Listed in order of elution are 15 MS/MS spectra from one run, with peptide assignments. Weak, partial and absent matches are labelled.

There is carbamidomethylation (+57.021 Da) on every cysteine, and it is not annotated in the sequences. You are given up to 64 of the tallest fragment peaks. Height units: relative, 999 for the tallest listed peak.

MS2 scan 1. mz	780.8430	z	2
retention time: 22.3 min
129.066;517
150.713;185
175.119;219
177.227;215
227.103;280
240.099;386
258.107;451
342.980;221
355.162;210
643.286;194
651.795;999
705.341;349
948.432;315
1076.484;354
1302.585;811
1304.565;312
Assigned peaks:
* 651.80 = y10^2
* 1302.59 = y10
* 258.11 = b2
* 240.10 = b2-18
* 1076.48 = y8
* 705.34 = y5
* 948.43 = y7
* 227.10 = internal PE
* 175.12 = y1
* 355.16 = b3
* 643.29 = y10-17^2
Top hit: EQPEQNECQLER isolated at M+1
Confidence: firm
Explained intensity: 76%
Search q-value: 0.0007
From protein: Legumin A2 (LEGA2, P15838)
Measured neutral mass: 1559.671 Da (M+1 peak)

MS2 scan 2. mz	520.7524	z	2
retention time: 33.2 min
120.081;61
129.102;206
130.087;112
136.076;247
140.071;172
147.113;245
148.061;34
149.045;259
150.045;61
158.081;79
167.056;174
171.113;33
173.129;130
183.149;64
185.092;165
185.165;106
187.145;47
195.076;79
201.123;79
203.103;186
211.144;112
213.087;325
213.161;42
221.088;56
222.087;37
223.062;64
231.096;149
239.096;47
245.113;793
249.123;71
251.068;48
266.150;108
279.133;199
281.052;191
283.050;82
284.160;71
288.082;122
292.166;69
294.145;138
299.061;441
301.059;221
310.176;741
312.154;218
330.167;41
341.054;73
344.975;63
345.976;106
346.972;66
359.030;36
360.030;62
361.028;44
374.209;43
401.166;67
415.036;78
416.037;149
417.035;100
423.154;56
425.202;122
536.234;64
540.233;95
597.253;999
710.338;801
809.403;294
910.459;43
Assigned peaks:
* 597.25 = y5
* 710.34 = y6
* 310.18 = y2
* 213.09 = b2-18
* 809.40 = y7
* 136.08 = immonium Y
* 147.11 = y1
* 312.15 = b3-18
* 129.10 = y1-18
* 203.10 = a2
* 231.10 = b2
* 173.13 = internal TV-28
* 425.20 = y3
* 288.08 = internal GDD
* 130.09 = y1-17
* 185.17 = internal VL-28
* 540.23 = y4
* 201.12 = internal TV
* 292.17 = y2-18
* 401.17 = internal LGDD
* 910.46 = y8
* 213.16 = internal VL
* 330.17 = b3
* 171.11 = internal LG
Top hit: ETVLGDDYK isolated at M+1
Confidence: firm
Explained intensity: 53%
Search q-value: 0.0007
From protein: Probable pectinesterase A (pmeA, Q2UBD9)
Measured neutral mass: 1039.490 Da (M+1 peak)

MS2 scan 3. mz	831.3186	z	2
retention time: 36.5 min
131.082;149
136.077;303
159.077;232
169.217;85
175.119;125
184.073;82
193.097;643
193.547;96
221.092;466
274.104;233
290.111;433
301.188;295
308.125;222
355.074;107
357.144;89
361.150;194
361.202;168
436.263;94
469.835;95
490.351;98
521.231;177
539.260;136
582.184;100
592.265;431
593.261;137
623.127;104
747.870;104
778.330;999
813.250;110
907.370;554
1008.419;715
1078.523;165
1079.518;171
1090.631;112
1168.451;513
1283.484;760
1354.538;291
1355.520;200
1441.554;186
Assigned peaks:
* 778.33 = y6
* 1283.48 = y10
* 1008.42 = y8
* 193.10 = a2
* 907.37 = y7
* 1168.45 = y9
* 221.09 = b2
* 290.11 = b3-18
* 592.27 = y4
* 136.08 = immonium Y
* 1354.54 = y11
* 274.10 = internal SAD
* 159.08 = internal SA
* 308.13 = b3
* 361.15 = b4-18
* 1441.55 = y12
* 521.23 = y3
* 361.20 = y2
* 131.08 = internal SA-28
* 175.12 = y1
Top hit: GYSADCTEGEACWR
Confidence: firm
Explained intensity: 77%
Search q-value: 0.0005
From protein: Inactive AA13 family lytic polysaccharide monooxygenase (AA13, Q2U8Y3)
Measured neutral mass: 1660.623 Da

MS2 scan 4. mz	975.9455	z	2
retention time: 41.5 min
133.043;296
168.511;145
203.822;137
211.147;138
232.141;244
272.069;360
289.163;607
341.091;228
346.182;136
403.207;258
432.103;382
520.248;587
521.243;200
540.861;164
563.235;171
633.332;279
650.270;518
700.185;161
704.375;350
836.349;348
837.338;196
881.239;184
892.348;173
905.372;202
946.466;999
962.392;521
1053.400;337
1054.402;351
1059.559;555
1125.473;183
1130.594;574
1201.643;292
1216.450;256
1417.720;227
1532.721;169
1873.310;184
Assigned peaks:
* 946.47 = y9
* 289.16 = y2
* 520.25 = y5
* 1130.59 = y11
* 1059.56 = y10
* 704.38 = y7
* 1201.64 = y12
* 633.33 = y6
* 1417.72 = y14
* 1532.72 = y15
* 346.18 = y3
Top hit: GDGSTDDTAAINQAISSGNR isolated at M+1
Confidence: firm
Explained intensity: 43%
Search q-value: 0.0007
From protein: DNA, SC011 (AO090011000362, Q2U0N8)
Measured neutral mass: 1949.876 Da (M+1 peak)

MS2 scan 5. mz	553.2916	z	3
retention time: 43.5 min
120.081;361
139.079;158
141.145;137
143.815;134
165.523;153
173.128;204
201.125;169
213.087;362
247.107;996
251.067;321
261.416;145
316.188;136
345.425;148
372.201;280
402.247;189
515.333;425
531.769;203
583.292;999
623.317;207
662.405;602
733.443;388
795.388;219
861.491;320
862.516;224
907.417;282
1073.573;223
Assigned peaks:
* 583.29 = b5
* 662.41 = y5
* 515.33 = y4
* 733.44 = y6
* 213.09 = internal PD
* 120.08 = immonium F
* 861.49 = y7
* 372.20 = b3
* 1073.57 = y9
* 795.39 = b7
* 402.25 = y3
Top hit: TRNPNPDQAFLQVR isolated at M+2
Confidence: firm
Explained intensity: 55%
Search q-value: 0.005
From protein: DNA, SC038 (AO090038000540, Q2U2A4)
Measured neutral mass: 1656.853 Da (M+2 peak)

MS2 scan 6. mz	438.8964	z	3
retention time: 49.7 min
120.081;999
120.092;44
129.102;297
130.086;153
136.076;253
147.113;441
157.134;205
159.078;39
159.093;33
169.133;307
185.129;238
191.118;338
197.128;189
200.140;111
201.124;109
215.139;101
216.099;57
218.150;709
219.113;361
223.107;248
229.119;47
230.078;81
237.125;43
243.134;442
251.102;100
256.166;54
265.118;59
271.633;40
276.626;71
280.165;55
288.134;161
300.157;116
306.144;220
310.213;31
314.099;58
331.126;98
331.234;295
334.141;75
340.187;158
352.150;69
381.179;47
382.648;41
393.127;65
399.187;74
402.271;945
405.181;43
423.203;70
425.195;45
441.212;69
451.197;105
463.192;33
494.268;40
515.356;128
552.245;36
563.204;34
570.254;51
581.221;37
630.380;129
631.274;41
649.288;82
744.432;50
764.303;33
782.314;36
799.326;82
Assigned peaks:
* 120.08 = immonium F
* 402.27 = y4
* 218.15 = y2
* 147.11 = y1
* 219.11 = b2
* 191.12 = a2
* 129.10 = y1-18
* 331.23 = y3
* 136.08 = immonium Y
* 223.11 = internal SY-28
* 185.13 = internal IA
* 306.14 = b3
* 157.13 = internal IA-28
* 288.13 = b3-18
* 130.09 = y1-17
* 630.38 = y6
* 515.36 = y5
* 300.16 = internal DIA
* 200.14 = y2-18
* 201.12 = y2-17
* 451.20 = b4-18
* 251.10 = internal SY
* 331.13 = internal TND
* 799.33 = b7
* 230.08 = internal ND
* 334.14 = internal SYT-18
* 352.15 = internal SYT
* 265.12 = internal YT
* 216.10 = internal TN
* 256.17 = internal ALA
* 570.25 = b5
* 229.12 = internal DI
* 237.13 = internal YT-28
* 159.08 = internal AS
* 552.25 = b5-18
Top hit: FASYTNDIALAK isolated at M+1
Confidence: firm
Explained intensity: 76%
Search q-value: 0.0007
Measured neutral mass: 1313.667 Da (M+1 peak)

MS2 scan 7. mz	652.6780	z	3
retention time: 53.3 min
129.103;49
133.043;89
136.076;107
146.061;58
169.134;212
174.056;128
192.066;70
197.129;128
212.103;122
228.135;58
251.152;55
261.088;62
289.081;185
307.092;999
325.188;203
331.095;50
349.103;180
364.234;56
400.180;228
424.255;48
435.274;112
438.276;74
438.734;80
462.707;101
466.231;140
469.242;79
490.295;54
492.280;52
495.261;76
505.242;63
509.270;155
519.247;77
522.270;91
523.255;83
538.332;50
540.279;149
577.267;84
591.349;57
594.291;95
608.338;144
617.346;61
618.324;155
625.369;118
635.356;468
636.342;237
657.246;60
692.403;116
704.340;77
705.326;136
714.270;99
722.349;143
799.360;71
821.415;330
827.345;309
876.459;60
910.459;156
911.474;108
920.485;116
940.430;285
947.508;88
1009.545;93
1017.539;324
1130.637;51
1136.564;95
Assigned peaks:
* 910.46 = y7
* 692.40 = y6
* 435.27 = b4
* 1009.55 = y8
* 947.51 = b9
* 438.73 = b8^2
* 704.34 = y12-17^2
* 876.46 = b8
* 591.35 = y5
* 364.23 = b3
* 251.15 = b2
* 490.30 = y4
Top hit: IHLAPSQEAVW[Dioxidation]TTTLTR
Confidence: tentative
Measured neutral mass: 1955.012 Da

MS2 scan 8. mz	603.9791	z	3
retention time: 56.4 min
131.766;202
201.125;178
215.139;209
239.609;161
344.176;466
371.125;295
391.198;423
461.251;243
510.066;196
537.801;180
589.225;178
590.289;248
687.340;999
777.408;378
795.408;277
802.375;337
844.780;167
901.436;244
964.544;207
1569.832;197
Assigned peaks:
* 687.34 = y6
* 344.18 = y6^2
* 777.41 = b7-18
* 802.38 = y7
* 795.41 = b7
* 590.29 = y5
* 901.44 = y8
* 461.25 = y4
* 215.14 = internal LT
Top hit: AQHPFLTIVDPEAQSR isolated at M+1
Confidence: good
Explained intensity: 59%
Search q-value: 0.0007
From protein: DNA, SC005 (AO090005000167, Q2UT41)
Measured neutral mass: 1808.915 Da (M+1 peak)

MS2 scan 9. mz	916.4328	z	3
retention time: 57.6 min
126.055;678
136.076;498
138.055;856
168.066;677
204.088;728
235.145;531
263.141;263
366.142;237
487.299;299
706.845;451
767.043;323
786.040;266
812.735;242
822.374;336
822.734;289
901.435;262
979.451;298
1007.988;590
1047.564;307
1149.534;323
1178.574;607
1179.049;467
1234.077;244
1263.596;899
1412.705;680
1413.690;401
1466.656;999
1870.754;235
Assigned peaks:
* 1412.71 = y13
* 1178.57 = y11
* 1007.99 = y20^2
* 235.15 = a2
* 136.08 = immonium Y
* 706.85 = y13^2
* 1149.53 = y22^2
* 1047.56 = y10
* 487.30 = y4
* 979.45 = y19^2
* 263.14 = b2
Top hit: YVQGPWGGGNAM[Oxidation]VPHMSGTSIDAQIR isolated at M+2
Confidence: good
Explained intensity: 37%
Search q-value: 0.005
From protein: Formate dehydrogenase (AO090701000046, Q2U9F8)
Measured neutral mass: 2746.277 Da (M+2 peak)

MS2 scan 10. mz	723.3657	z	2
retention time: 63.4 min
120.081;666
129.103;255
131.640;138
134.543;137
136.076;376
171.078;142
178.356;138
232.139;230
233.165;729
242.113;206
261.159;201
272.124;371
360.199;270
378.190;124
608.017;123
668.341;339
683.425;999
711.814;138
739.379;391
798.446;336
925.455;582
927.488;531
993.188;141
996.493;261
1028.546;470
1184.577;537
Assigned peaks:
* 233.17 = a2
* 120.08 = immonium F
* 925.46 = y8
* 1184.58 = y11
* 739.38 = y7
* 668.34 = y6
* 996.49 = y9
* 261.16 = b2
Top hit: FISTAWASASTFR isolated at M+1
Confidence: good
Explained intensity: 42%
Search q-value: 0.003
From protein: Catalase-peroxidase (katG, Q2TW34)
Measured neutral mass: 1444.717 Da (M+1 peak)

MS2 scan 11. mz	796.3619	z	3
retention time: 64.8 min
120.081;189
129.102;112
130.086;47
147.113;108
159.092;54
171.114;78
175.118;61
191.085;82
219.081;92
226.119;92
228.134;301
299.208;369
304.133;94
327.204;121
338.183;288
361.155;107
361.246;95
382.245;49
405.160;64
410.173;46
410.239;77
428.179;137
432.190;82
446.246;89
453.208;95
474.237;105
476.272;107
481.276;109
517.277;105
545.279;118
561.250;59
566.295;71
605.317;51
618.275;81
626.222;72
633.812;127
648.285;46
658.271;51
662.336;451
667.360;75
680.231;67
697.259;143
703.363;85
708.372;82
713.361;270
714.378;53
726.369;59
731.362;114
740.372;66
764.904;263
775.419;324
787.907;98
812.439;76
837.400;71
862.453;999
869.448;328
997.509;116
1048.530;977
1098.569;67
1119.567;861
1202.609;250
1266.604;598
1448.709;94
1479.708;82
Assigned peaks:
* 869.45 = y7
* 338.18 = y2
* 713.36 = y5
* 120.08 = immonium F
* 697.26 = b8-17
* 997.51 = y8
* 453.21 = y3
* 812.44 = y6
* 626.22 = b7-17
* 566.30 = y4
* 1098.57 = y9
* 175.12 = y1
Top hit: DANNGNGAPQSDFTQGVFIDYR isolated at M+1
Confidence: fair
Also possible: DANNGN[Deamidated]GAPQSDFTQGVFIDYR [speculative]; DANN[Deamidated]GNGAPQSDFTQGVFIDYR [speculative]
From protein: Probable beta-glucosidase A (bglA, Q2UUD6)
Measured neutral mass: 2386.064 Da (M+1 peak)

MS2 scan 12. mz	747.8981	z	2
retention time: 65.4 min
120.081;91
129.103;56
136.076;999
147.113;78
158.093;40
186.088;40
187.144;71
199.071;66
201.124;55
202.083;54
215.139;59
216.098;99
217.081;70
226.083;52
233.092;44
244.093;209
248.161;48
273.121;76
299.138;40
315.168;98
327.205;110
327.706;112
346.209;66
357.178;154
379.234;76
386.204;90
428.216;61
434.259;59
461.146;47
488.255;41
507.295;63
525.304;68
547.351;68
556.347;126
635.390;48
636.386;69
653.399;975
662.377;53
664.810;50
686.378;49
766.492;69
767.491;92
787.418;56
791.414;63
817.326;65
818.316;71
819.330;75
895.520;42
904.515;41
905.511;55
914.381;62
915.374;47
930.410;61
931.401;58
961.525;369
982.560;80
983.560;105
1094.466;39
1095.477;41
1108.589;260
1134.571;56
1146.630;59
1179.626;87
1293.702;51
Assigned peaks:
* 961.53 = y9
* 1108.59 = y10
* 315.17 = b3
* 120.08 = immonium F
* 386.20 = b4
* 1179.63 = y11
* 147.11 = y1
* 273.12 = internal SNA
* 547.35 = y5
* 791.41 = y7
* 930.41 = b9-17
* 434.26 = y4
* 129.10 = y1-18
* 201.12 = b2
* 905.51 = y8 isotope
* 662.38 = y6
* 248.16 = y2
* 904.52 = y8
Top hit: LSNAFGLEDLSVTK isolated at M+1
Confidence: firm
Explained intensity: 25%
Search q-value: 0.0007
From protein: DNA, SC111 (AO090701000345, Q2U8P5)
Measured neutral mass: 1493.782 Da (M+1 peak)

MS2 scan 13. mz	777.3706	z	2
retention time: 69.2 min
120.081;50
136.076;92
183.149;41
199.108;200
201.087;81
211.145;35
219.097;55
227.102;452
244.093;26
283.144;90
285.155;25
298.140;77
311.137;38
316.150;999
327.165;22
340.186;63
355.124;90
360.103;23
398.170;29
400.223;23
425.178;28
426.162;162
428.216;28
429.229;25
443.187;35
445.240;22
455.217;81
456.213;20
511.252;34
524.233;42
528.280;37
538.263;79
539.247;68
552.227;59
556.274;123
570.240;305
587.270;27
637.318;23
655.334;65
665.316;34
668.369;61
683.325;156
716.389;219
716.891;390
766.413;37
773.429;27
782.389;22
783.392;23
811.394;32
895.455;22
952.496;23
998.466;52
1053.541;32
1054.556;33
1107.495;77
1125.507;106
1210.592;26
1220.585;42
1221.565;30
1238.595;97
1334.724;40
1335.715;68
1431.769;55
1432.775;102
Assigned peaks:
* 316.15 = y3
* 227.10 = internal PE
* 570.24 = internal PLEDD
* 199.11 = internal PE-28
* 426.16 = b5-17
* 683.33 = internal PLEDDL
* 556.27 = b6
* 1125.51 = b11
* 1238.60 = b12
* 355.12 = b4-17
* 455.22 = internal PLED
* 201.09 = y2-18
* 538.26 = b6-18
* 298.14 = y3-18
* 1107.50 = b11-18
* 539.25 = b6-17
* 340.19 = internal PLE
* 219.10 = y2
* 998.47 = y9
* 1220.59 = b12-18
* 183.15 = internal LP-28
* 766.41 = b8
* 528.28 = a6
* 443.19 = b5
* 211.15 = internal LP
* 1221.57 = b12-17
* 425.18 = b5-18
* 244.09 = internal AN[Deamidated]G
* 1210.59 = a12
* 429.23 = y4
* 360.10 = internal EDD
* 895.46 = b9
Top hit: QAN[Deamidated]GALPLEDDLPEA
Confidence: firm
Explained intensity: 67%
From protein: Dipeptidase (AO090023000428, Q2UHJ0)
Measured neutral mass: 1552.727 Da

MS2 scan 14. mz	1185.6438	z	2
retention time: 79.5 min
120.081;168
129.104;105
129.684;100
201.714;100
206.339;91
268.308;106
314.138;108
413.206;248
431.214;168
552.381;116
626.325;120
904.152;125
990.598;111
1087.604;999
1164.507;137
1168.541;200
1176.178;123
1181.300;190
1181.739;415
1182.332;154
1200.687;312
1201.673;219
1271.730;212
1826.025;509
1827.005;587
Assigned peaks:
* 1087.60 = y11
* 1826.03 = y18
* 1200.69 = y12
* 413.21 = b4-18
* 1271.73 = y13
* 431.21 = b4
* 314.14 = b3-18
* 129.10 = y1-18
Top hit: TETVLPENTLALPGTDLASSIVK isolated at M+1
Confidence: tentative
Measured neutral mass: 2369.273 Da (M+1 peak)

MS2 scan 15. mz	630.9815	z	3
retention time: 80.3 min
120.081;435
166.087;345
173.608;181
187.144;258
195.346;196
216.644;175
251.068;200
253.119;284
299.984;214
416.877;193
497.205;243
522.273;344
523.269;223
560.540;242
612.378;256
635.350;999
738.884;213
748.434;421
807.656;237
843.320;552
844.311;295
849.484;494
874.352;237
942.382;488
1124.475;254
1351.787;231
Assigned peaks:
* 635.35 = y5
* 843.32 = b10
* 849.48 = y7
* 942.38 = b11
* 120.08 = immonium F
* 748.43 = y6
* 522.27 = y4
* 253.12 = y4-17^2
* 1124.48 = b13-18
Top hit: APGADDDGSGVVTILEAFR isolated at M+1
Confidence: good
Explained intensity: 52%
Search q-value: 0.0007
From protein: Leucine aminopeptidase A (lapA, Q2U1F3)
Measured neutral mass: 1889.923 Da (M+1 peak)

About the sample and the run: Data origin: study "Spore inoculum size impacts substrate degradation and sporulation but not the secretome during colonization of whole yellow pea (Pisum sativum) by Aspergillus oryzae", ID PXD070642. The study's record names Lathyrus oleraceus and Aspergillus oryzae RIB40. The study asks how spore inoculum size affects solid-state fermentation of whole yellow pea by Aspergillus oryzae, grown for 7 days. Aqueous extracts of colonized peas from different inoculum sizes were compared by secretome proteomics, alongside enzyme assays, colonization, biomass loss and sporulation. Recorded for this sample: material: aqueous extract of colonized pea; time: 7 days; medium: whole yellow pea (solid-state fermentation). Cleavage enzyme: trypsin. Recorded on Orbitrap Exploris 480.